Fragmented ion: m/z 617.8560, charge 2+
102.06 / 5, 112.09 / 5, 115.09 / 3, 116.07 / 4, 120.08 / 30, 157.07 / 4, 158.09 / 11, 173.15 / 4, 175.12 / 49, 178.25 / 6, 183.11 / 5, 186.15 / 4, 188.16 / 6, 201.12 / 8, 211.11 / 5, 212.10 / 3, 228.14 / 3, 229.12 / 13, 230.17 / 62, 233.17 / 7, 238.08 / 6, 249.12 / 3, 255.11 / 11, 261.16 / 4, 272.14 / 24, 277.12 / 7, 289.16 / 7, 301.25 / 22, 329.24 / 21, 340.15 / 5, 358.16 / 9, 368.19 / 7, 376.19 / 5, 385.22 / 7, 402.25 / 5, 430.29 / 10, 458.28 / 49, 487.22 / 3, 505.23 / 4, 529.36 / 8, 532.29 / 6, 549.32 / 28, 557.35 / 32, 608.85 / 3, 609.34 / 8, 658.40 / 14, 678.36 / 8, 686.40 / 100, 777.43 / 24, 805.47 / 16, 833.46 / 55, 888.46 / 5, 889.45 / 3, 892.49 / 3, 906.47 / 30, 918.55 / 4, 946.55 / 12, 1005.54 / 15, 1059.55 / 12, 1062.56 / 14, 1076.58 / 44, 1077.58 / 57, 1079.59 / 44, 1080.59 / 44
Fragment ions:
  175.12 y1+ +R
  289.16 y2+ +N
  402.25 y3+ +L
  549.32 y4+ +F
  678.36 y5+ +E
  777.43 y6+ +V
  906.47 y7+ +E
  329.24 b1+ +(+229.16)-V
  458.28 b2+ +E
  557.35 b3+ +V
  686.40 b4+ +E
  833.46 b5+ +F
  946.55 b6+ +L
  158.09 y1-NH3+
  272.14 y2-NH3+
  385.22 y3-NH3+
  532.29 y4-NH3+
  888.46 y7-H2O+
  889.45 y7-NH3+
  301.25 a1+
  430.29 a2+
  529.36 a3+
  658.40 a4+
  805.47 a5+
  918.55 a6+
  608.85 precursor-H2O++
  609.34 precursor-NH3++
  201.12 int. EV-CO
  211.11 int. EV-H2O
  228.14 int. LN
  229.12 int. EV
  233.17 int. FL-CO
  249.12 int. EF-CO
  261.16 int. FL
  277.12 int. EF
  340.15 int. EVE-H2O
  358.16 int. EVE
  376.19 int. VEF
  505.23 int. EVEF
  102.06 E immonium
  112.09 R-NH3 immonium
  120.08 F immonium
  230.17 whole tag
Call: (+229.16)-VEVEFLNR
Reliability: 99%
Chemical formula: C53[13C]4H92N13[15N]O16 | Calculated mass: 1233.6920 Da | Error: +4.4 ppm | Organism: Desulfitobacterium hafniense | Observed mass: 1233.697 Da

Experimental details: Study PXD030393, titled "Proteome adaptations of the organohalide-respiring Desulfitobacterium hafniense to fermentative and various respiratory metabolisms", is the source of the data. Material from Desulfitobacterium hafniense DCB-2 was analysed. Experimental condition: strain: DCB-2; material: cells; extract: OFF-Gel peptide fraction; fraction: 02. The protease used was trypsin. Note that the data were acquired on Orbitrap Fusion Lumos with HCD fragmentation.